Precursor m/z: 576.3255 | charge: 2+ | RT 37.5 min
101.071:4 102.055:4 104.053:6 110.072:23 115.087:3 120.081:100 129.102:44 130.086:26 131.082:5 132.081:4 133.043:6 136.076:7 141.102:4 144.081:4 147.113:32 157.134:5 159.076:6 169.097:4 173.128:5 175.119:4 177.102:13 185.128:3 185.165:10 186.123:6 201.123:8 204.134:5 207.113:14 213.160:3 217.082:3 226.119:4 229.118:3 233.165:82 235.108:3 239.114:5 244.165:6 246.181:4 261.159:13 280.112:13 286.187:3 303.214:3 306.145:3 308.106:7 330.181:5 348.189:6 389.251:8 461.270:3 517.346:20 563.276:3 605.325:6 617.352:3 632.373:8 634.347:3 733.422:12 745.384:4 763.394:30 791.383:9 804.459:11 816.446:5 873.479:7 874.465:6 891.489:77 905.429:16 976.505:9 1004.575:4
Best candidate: FISATDTIRK, probability 0.99
Calculated monoisotopic mass: 1150.6346 Da
Explained intensity: 63%
Species: Mus musculus
Measured neutral mass: 1150.636 Da
Peak identities: 120.081: immonium F | 129.102: y1-H2O | 130.086: y1-NH3 | 131.082: internal SA-CO | 147.113: y1 | 159.076: internal SA | 173.128: internal IS-CO | 201.123: internal IS | 217.082: internal TD | 233.165: a2 | 261.159: b2 | 286.187: y2-NH3 | 303.214: y2 | 330.181: b3-H2O | 348.189: b3 | 517.346: y4 | 632.373: y5 | 733.422: y6 | 804.459: y7 | 873.479: y8-H2O | 874.465: y8-NH3 | 891.489: y8 | 1004.575: y9

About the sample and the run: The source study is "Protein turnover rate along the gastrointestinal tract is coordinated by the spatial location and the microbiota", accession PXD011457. The sample was prepared from Mus musculus. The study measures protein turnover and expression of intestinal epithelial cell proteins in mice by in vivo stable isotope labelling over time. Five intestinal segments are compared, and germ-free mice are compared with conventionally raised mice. Conditions of this sample: fraction: SAX fraction pH 11. Protein cleavage by trypsin. Fragmentation was done with HCD.